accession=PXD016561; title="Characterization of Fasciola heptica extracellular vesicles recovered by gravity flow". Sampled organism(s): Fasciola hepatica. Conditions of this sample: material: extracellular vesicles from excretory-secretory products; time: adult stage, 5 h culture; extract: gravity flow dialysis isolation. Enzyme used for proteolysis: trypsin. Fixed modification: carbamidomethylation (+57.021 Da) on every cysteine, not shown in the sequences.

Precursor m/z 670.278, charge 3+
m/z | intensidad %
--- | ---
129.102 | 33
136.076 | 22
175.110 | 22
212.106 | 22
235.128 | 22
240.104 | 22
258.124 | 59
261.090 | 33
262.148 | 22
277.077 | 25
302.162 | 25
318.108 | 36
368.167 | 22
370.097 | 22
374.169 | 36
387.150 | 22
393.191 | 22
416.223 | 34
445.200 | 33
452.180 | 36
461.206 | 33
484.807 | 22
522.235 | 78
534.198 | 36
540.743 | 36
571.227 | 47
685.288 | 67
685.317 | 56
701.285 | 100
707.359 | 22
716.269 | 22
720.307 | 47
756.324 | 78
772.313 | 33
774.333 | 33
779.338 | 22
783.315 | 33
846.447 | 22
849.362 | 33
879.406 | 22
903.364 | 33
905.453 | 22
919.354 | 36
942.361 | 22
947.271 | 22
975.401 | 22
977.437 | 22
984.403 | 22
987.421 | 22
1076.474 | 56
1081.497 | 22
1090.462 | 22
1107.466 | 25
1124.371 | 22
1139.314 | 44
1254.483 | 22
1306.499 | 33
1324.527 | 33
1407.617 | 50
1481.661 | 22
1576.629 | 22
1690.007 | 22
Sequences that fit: {"MELAM(+15.99)QEQEM(+15.99)AYEMSR": 0.90, "M(+15.99)ELAMQEQEM(+15.99)AYEMSR": 0.05}
The peaks do not settle the modification site.
Modified residues: oxidation on M5 and oxidation on M10 | Monoisotopic mass: 2007.8046 Da | Intensity explained: 31% | Cleavages seen: 10 of 15 | Taxon: Fasciola hepatica
Fragment annotation for the leading candidate: Imm-Y at 136.076; b2 at 261.090; y2 at 262.148; b3 at 374.169; int(EQE) at 387.150; y3 at 393.191; y7++ at 452.180; int(ELAM(+15.99)) at 461.206; y4 at 522.235; y5 at 685.288; b6 at 720.307; y6 at 756.324; b7 at 849.362; y7 at 903.364; b11-H2O at 1306.499; b11 at 1324.527